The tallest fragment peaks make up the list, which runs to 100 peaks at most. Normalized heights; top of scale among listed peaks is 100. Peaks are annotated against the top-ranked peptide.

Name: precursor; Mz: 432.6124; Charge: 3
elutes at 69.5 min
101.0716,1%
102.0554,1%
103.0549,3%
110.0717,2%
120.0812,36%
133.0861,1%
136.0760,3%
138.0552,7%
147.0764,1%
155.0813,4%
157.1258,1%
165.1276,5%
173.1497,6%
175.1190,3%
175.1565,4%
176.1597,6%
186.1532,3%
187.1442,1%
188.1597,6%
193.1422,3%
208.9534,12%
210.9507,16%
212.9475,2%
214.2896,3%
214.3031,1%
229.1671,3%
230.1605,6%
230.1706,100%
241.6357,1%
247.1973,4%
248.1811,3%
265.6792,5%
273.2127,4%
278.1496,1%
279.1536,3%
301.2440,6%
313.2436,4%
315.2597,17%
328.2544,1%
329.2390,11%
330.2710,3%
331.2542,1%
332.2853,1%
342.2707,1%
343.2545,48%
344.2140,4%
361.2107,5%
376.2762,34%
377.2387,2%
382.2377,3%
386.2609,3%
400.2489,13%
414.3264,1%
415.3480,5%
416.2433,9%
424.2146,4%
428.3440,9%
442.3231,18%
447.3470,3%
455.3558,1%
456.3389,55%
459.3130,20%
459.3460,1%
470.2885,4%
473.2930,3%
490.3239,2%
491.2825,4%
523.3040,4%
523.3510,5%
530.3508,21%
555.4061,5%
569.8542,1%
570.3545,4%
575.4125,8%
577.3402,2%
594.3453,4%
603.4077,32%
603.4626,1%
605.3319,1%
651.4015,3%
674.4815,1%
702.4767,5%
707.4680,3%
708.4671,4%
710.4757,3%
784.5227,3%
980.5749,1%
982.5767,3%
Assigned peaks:
ion	m/z
Imm-F	120.0812
tag ion	230.1706
a1	315.2597
b1	343.2545
y1	376.2762
a2	428.3440
b2	456.3389
y2-CH4SO	459.3130
y3-CH4SO	530.3508
a3	575.4125
y3	594.3453
b3	603.4077
a4	674.4815
b4	702.4767
Top candidate: [+229.1629]-LIFVAM[+15.9949]K[+229.1629]
Conf.: near certain
Modifications: a TMT 6/10/11-plex tag on the N-terminus, oxidation on M6 and a TMT 6/10/11-plex tag on K7
Elemental formula: C56[13C]8H108N10[15N]2O13S
Mass error: +5.0 ppm
Share of listed intensity explained: 58%
Bond coverage: 5 of 6
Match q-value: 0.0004
Protein match: Trimeric intracellular cation channel type A (Tmem38a, Q3TMP8)
Location: 116-122
Order not fixed by the main ion series: A5-M6

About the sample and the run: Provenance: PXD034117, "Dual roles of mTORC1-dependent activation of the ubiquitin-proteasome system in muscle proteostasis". The specimen is from Mus musculus. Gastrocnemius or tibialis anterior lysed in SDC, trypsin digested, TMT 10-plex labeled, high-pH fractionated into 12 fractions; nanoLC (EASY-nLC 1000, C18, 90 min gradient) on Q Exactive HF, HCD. Recorded for this sample: material: skeletal muscle. Protein digestion was performed with trypsin. Acquisition was done on Q Exactive HF.